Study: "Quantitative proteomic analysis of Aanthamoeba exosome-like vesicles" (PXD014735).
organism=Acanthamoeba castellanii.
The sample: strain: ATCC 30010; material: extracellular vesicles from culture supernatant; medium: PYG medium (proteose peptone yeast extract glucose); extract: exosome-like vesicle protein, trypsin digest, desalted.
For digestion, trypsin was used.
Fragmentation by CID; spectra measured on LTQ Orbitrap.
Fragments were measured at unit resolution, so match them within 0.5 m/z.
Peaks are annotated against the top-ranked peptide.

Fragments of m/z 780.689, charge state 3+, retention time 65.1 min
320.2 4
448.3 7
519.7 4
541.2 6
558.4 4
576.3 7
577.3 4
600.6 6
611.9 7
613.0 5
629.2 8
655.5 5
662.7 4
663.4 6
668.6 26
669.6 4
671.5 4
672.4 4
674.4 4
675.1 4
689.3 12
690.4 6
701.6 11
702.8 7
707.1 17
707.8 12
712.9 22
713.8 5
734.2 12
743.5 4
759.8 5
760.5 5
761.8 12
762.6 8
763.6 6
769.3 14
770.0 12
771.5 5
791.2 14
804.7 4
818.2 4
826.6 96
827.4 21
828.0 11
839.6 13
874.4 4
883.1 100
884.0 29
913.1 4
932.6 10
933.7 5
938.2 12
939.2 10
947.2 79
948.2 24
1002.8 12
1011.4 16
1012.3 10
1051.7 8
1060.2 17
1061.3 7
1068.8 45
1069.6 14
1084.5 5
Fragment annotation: 611.9 y10++; 668.6 y11++; 791.2 y13++; 826.6 y14++; 883.1 y15++; 947.2 y16++; 1011.4 y17++; 1068.8 y18++; 712.9 y18+++; 761.8 y19+++; 320.2 b3; 448.3 b4; 576.3 b5; 689.3 b6; 760.5 b7; 734.2 y12++ or b13++; 690.4 b6 isotope
Interpretation: GFDQQLANMIGQYMEC[+57.0215]HGIK [very strong]
Theoretical neutral mass: 2339.0497 Da
Intensity explained: 54%
Bond coverage: 9 of 19
Protein: thioredoxin-disulfide reductase (NADPH) (ACA1_153040, L8HG59)
Position in protein: 258-277
Residues the ladder does not order: N8-M9, G11-K20